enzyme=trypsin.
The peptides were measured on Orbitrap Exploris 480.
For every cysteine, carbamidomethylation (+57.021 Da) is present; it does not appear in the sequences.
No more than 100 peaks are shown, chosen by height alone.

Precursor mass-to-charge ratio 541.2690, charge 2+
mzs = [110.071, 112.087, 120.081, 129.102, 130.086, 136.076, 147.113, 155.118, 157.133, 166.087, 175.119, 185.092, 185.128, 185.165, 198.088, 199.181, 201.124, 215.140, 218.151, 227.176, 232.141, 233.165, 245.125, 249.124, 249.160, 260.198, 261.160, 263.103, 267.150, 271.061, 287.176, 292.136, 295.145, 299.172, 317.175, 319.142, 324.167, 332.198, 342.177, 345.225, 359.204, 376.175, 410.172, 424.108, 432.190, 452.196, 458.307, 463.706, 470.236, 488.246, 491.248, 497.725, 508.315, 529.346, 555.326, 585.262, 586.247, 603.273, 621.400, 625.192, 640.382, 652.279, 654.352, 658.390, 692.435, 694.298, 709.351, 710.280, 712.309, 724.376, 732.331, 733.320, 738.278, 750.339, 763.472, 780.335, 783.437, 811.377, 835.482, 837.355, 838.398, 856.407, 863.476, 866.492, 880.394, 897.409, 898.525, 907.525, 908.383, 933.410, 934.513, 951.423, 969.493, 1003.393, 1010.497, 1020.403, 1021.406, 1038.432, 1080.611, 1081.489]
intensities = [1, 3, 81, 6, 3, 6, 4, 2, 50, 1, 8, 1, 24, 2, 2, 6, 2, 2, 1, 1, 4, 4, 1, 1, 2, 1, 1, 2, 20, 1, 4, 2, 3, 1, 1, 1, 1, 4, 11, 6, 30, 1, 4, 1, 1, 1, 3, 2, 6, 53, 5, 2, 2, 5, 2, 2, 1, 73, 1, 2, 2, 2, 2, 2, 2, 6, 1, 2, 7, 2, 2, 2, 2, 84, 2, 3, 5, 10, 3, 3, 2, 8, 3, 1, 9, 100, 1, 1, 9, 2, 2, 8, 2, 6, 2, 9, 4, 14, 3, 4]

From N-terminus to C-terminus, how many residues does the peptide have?
9 amino acid residues.

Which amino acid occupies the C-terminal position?
Arginine (R).

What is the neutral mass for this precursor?
Multiplying (m/z − 1.00728) by 2 gives a neutral mass of 1080.523 Da.

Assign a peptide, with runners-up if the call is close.
* ALFFDEPSR | 99%

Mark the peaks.
imm. R-NH3 (112.087) | imm. F (120.081) | a2 (157.133) | y1 (175.119) | internal-PS (185.092) | b2 (185.128) | internal-LF-CO (233.165) | y2-NH3 (245.125) | internal-LF (261.160) | internal-FD (263.103) | internal-FF-CO (267.150) | internal-FF (295.145) | b3 (332.198) | y3-NH3 (342.177) | y3 (359.204) | internal-FFD (410.172) | y4-H2O (470.236) | y4 (488.246) | y5-H2O (585.262) | y5-NH3 (586.247) | y5 (603.273) | y6-H2O (732.331) | y6-NH3 (733.320) | y6 (750.339) | y7 (897.409) | y8 (1010.497)

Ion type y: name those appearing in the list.
y1, y3, y4, y5, y6, y7 and y8.

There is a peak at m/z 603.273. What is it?
m/z 603.273 is identified as y5, representing the last 5 residues (DEPSR), charge 1+.